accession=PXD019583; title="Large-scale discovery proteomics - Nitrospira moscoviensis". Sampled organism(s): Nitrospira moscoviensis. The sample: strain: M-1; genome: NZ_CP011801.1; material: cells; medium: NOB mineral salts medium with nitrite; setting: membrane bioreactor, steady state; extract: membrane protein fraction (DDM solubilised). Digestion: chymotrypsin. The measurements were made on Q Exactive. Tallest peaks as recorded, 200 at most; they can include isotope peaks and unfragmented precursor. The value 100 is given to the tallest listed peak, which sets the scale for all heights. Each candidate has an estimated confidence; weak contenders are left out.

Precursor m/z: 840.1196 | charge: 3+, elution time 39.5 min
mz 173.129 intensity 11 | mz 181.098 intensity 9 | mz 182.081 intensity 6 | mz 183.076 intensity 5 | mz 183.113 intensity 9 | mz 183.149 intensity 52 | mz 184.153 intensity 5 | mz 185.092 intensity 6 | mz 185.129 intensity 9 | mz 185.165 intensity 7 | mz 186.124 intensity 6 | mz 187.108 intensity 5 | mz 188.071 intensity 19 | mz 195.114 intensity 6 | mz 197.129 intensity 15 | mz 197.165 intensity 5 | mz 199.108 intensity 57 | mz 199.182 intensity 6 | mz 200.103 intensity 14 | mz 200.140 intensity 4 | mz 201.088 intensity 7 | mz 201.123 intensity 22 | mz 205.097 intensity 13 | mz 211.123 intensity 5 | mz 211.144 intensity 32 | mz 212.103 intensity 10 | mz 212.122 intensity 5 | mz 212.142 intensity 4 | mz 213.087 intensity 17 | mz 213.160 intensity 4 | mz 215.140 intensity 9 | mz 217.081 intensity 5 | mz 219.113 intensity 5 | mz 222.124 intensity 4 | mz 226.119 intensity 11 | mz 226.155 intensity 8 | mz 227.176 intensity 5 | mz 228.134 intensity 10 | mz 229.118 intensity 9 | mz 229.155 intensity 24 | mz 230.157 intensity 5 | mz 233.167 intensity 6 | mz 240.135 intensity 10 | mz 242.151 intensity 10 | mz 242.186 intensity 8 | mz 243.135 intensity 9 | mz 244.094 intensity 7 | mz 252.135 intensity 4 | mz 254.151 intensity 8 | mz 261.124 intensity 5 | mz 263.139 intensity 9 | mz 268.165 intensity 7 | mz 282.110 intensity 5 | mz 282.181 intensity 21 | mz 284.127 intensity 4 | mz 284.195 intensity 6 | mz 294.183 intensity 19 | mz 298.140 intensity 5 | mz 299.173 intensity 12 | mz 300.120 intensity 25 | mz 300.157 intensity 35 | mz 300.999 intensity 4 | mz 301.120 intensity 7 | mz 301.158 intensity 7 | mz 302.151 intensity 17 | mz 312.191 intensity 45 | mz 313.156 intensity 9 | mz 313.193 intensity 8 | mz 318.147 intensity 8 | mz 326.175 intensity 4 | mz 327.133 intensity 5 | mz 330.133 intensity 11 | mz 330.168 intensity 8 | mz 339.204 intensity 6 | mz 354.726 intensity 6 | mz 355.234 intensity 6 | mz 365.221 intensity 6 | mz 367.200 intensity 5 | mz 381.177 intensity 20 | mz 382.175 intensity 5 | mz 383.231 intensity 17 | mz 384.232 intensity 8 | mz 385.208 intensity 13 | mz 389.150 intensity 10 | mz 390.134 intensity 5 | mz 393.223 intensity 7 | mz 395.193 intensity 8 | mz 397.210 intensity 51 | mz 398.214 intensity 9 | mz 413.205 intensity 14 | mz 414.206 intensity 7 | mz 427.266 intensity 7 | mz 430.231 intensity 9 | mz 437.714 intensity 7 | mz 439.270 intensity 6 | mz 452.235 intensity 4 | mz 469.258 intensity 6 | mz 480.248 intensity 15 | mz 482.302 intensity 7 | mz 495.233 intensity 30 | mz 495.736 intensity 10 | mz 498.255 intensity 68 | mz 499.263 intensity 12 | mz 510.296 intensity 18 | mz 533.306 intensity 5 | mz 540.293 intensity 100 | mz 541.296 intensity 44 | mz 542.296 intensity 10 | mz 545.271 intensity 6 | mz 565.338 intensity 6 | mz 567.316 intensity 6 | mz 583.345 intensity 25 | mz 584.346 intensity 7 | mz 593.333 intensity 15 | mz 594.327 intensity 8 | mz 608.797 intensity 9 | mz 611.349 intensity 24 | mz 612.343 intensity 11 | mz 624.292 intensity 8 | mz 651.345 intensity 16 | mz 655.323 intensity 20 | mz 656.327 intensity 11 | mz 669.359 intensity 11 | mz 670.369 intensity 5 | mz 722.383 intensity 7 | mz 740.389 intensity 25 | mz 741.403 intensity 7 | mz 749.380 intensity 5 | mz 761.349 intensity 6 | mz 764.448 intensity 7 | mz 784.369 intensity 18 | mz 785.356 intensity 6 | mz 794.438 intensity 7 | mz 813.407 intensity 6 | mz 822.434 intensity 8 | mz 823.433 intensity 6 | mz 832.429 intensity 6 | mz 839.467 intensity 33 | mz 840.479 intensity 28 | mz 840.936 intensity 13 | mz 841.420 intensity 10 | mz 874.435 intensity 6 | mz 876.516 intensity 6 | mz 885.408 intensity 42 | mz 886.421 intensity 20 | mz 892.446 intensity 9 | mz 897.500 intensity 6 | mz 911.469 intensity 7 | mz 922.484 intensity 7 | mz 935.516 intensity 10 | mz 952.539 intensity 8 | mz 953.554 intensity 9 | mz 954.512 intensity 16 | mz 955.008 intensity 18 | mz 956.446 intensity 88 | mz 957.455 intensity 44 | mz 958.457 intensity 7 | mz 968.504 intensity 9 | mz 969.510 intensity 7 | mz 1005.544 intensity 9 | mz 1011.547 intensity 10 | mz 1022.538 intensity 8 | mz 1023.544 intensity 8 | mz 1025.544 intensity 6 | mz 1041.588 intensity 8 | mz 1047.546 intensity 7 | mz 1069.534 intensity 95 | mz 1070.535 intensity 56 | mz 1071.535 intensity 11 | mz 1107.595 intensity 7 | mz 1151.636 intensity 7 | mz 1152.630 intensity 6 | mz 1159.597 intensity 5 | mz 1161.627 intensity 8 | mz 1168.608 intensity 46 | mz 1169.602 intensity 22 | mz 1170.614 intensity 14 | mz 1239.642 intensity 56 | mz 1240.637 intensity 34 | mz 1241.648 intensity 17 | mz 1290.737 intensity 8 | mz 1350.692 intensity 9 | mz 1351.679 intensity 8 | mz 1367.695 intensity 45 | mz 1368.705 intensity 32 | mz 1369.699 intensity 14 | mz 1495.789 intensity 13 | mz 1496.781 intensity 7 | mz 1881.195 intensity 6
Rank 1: TPLADIPDSLKQAVIATEDARFF
ID confidence: fairly high, 90%
PTMs: none
Elemental formula: C114H180N28O36
Calculated monoisotopic mass: 2517.3115 Da
Precursor error: +10.1 ppm
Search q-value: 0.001
Protein: Penicillin-binding protein 1A (mrcA, A0A0K2GID9)
Residues: 86-108
Explained peaks:
540.293 y4
1069.534 y9
956.446 y8
498.255 b5
199.108 b2
1070.535 y9 isotope
1239.642 y11
183.149 int. PL-CO
397.210 int. PLAD
1168.608 y10
1367.695 y12
312.191 b3
541.296 int. PDSLK
957.455 y8 isotope
885.408 y7
300.157 int. LAD
1240.637 y11 isotope
211.144 int. PL
1368.705 y12 isotope
583.345 a6
300.120 int. PDS
611.349 b6
1169.602 y10 isotope
201.123 int. SL
282.181 int. PLA
655.323 y5
294.183 b3-H2O
784.369 y6
955.008 y17++ isotope
510.296 int. PLADI
213.087 int. PD
383.231 b4
1241.648 y11 2nd isotope
954.512 y17++
593.333 b6-H2O
480.248 b5-H2O
200.103 int. QA
413.205 int. IPDS
1369.699 y12 2nd isotope
1170.614 y10 2nd isotope
1495.789 y13
499.263 b5 isotope
299.173 int. QAV
656.327 y5 isotope
173.129 int. SL-CO
1071.535 y9 2nd isotope
669.359 int. PDSLKQ
542.296 int. PDSLK isotope
1005.544 b10-H2O
398.214 int. PLAD isotope
1350.692 y12-NH3
183.113 int. SL-H2O
229.118 int. DI
892.446 b9-H2O
185.129 int. LA
181.098 b2-H2O
313.156 y2
313.193 b3 isotope
242.186 int. LK
384.232 b4 isotope
1496.781 y13 isotope
1151.636 b11
427.266 int. KQAV
584.346 a6 isotope
185.165 int. VI-CO
301.120 int. PDS isotope
301.158 int. LAD isotope
414.206 int. IPDS isotope
958.457 y8 2nd isotope
1152.630 b11 isotope
185.092 int. PD-CO
355.234 a4
469.258 y3
1025.544 b20++
284.195 a3
567.316 b11-H2O++
365.221 b4-H2O
282.110 int. PDS-H2O
184.153 int. PL-CO isotope
213.160 int. VI
452.235 y3-NH3